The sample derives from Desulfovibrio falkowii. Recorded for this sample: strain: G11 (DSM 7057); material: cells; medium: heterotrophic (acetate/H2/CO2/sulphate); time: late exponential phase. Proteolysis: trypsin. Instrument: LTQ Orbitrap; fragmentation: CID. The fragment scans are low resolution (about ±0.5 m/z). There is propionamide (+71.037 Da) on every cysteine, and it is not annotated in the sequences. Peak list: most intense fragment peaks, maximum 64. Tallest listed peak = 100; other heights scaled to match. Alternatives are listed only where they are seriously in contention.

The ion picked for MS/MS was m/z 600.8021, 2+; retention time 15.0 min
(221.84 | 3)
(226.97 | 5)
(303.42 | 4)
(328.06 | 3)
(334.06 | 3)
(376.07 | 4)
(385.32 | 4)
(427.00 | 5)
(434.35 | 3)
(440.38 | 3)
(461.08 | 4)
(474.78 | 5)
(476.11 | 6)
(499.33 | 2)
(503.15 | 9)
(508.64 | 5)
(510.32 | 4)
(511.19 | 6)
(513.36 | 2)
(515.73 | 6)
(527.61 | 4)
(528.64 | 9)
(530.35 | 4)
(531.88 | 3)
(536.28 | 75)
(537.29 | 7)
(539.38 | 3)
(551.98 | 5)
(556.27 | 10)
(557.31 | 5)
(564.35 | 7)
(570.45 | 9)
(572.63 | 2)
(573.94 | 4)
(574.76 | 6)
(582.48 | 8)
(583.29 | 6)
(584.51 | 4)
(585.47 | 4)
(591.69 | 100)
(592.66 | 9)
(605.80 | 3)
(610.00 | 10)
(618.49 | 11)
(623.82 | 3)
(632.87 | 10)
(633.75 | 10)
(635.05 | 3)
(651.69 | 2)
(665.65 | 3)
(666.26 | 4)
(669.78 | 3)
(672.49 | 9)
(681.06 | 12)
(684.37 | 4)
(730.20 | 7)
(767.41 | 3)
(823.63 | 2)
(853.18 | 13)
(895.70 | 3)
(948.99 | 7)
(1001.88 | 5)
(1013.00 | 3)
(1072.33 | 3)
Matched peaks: 303.42 (y3), 440.38 (b4-NH3), 528.64 (b5), 591.69 (precursor-H2O++), 1001.88 (y10)
Potential peptides: {"QAQEAVAAEAGR": "fairly high"}
Formula: C48H81N17O19
Mass error: +0.2 ppm
Explained intensity: 24%
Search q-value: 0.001
Source protein: Small ribosomal subunit protein uS2 (rpsB, A0ABQ0EAT6)
Residues: 75-86
Taxon: Desulfovibrio falkowii